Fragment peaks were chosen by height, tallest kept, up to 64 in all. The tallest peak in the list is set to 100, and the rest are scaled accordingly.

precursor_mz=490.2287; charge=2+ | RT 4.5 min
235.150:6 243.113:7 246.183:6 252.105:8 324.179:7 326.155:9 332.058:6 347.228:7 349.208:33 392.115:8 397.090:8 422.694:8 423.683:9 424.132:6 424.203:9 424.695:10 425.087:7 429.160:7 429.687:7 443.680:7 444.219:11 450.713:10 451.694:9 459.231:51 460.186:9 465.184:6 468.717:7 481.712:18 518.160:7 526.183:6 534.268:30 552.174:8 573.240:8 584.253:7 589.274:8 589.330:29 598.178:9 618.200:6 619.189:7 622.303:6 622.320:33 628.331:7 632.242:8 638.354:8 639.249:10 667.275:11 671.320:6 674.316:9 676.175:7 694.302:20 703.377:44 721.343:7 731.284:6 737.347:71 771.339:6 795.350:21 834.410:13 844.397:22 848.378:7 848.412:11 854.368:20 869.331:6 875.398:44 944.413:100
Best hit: NQDC[Carbamidomethyl]LTTK
P(correct): 0.90
Modified residues: carbamidomethylation on C4
Calculated mass: 978.4440 Da
Precursor mass error: -1.2 ppm
Matched intensity: 21%
Bond coverage: 4 of 7
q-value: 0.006
Measured neutral mass: 978.443 Da
Ions assigned:
235.150 6 ?
243.113 7 b2
246.183 6 ?
252.105 8 ?
324.179 7 ?
326.155 9 ?
332.058 6 ?
347.228 7 ?
349.208 33 y3
392.115 8 ?
397.090 8 ?
422.694 8 ?
423.683 9 ?
424.132 6 ?
424.203 9 y7-H2O^2+
424.695 10 y7-NH3^2+
425.087 7 ?
429.160 7 ?
429.687 7 ?
443.680 7 ?
444.219 11 ?
450.713 10 ?
451.694 9 ?
459.231 51 ?
460.186 9 ?
465.184 6 ?
468.717 7 ?
481.712 18 prec-NH3^2+
518.160 7 b4
526.183 6 ?
534.268 30 ?
552.174 8 ?
573.240 8 ?
584.253 7 ?
589.274 8 ?
589.330 29 ?
598.178 9 ?
618.200 6 ?
619.189 7 ?
622.303 6 ?
622.320 33 y5
628.331 7 ?
632.242 8 ?
638.354 8 ?
639.249 10 ?
667.275 11 ?
671.320 6 ?
674.316 9 ?
676.175 7 ?
694.302 20 ?
703.377 44 ?
721.343 7 ?
731.284 6 ?
737.347 71 y6
771.339 6 ?
795.350 21 ?
834.410 13 ?
844.397 22 ?
848.378 7 y7-NH3
848.412 11 ?
854.368 20 ?
869.331 6 ?
875.398 44 ?
944.413 100 ?

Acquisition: The sample: organism: Oncorhynchus mykiss. Protease for the digest: trypsin. The mass spectrometer was timsTOF Pro.